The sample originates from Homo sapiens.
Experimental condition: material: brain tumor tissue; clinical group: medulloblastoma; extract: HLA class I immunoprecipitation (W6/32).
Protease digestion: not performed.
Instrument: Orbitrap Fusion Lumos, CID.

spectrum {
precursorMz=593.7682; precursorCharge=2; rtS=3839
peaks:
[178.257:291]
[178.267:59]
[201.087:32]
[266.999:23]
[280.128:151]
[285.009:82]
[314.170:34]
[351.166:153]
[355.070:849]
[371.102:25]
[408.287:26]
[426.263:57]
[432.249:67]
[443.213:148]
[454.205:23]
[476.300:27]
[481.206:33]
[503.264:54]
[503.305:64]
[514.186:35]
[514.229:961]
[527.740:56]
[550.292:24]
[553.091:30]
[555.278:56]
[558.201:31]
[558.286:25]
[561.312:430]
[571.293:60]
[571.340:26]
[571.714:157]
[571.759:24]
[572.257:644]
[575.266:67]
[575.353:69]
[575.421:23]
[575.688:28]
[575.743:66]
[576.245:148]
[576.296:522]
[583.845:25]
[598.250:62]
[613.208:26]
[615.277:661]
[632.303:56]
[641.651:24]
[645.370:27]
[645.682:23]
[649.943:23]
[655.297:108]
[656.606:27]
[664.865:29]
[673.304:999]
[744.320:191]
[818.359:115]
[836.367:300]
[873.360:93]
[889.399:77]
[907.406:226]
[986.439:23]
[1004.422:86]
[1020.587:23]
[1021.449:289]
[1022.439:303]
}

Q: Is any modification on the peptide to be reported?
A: No, none.

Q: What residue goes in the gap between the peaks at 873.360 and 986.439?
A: The gap is 113.079, which matches leucine or isoleucine (L/I), residue mass 113.084.

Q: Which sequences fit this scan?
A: {"AEIEETYANF": "confident"}

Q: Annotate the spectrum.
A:
201.09: b(2)
280.13: y(2)
314.17: b(3)
351.17: y(3)
443.21: b(4)
514.23: y(4)
572.26: b(5)
598.25: y(5)-NH3
615.28: y(5)
655.30: b(6)-H2O
673.30: b(6)
744.32: y(6)
818.36: b(7)-H2O
836.37: b(7)
873.36: y(7)
889.40: b(8)-H2O
907.41: b(8)
986.44: y(8)
1004.42: b(9)-NH3
1021.45: b(9)

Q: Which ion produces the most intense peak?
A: The annotation at m/z 673.304 is b(6), which stands for the first 6 residues (AEIEET), charge 1+.